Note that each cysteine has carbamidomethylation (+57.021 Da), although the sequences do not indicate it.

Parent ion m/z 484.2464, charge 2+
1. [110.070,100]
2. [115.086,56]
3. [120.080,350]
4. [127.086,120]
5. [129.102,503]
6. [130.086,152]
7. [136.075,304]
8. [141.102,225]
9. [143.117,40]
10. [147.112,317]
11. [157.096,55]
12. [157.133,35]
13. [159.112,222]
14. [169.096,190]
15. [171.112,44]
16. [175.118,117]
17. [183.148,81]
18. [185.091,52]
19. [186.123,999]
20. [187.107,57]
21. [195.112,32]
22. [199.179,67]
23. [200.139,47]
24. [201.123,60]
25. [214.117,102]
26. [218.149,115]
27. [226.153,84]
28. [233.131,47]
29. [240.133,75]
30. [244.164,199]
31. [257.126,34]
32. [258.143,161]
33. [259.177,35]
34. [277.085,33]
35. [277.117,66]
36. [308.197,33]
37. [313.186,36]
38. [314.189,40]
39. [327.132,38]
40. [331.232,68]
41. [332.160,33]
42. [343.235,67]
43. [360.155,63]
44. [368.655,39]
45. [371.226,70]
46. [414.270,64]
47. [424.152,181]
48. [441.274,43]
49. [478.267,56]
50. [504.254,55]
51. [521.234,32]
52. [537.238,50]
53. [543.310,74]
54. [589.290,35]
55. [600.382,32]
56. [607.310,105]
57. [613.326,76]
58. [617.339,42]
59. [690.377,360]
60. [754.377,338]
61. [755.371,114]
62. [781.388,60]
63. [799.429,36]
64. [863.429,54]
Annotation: 147.11 is y1 | 218.15 is y2 | 331.23 is y3 | 478.27 is y4 | 607.31 is y5 | 754.38 is y6 | 214.12 is b2 | 129.10 is y1-H2O | 130.09 is y1-NH3 | 200.14 is y2-H2O | 201.12 is y2-NH3 | 414.27 is y4-CH4SO | 543.31 is y5-CH4SO | 690.38 is y6-CH4SO | 186.12 is a2 | 332.16 is int(M(+15.99)IA) | 424.15 is int(FEM(+15.99)) | 537.24 is int(FEM(+15.99)I) | 120.08 is immonium F
Possible identities:
  NVFEM(+15.99)IAK (prob. 99%)
Mods: oxidation on M5 | Theoretical neutral mass: 966.4845 Da | Share of listed intensity explained: 53% | Cleavages seen: 6 of 7 | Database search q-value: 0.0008 | Protein: DnaJ homolog subfamily C member 21 (DNAJC21, Q5F1R6) | Organism: Homo sapiens | Stretches of unproven order: N1-V2

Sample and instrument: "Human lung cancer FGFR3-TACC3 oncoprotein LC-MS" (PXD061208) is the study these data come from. The sample was sourced from Homo sapiens. Conditions of this sample: strain: A549; material: cell lysate immunoprecipitate; genotype: FGFR3 overexpression; extract: anti-FLAG immunoprecipitation. Digested with trypsin. The mass spectrometer used was Orbitrap Exploris 480, with HCD as the fragmentation method.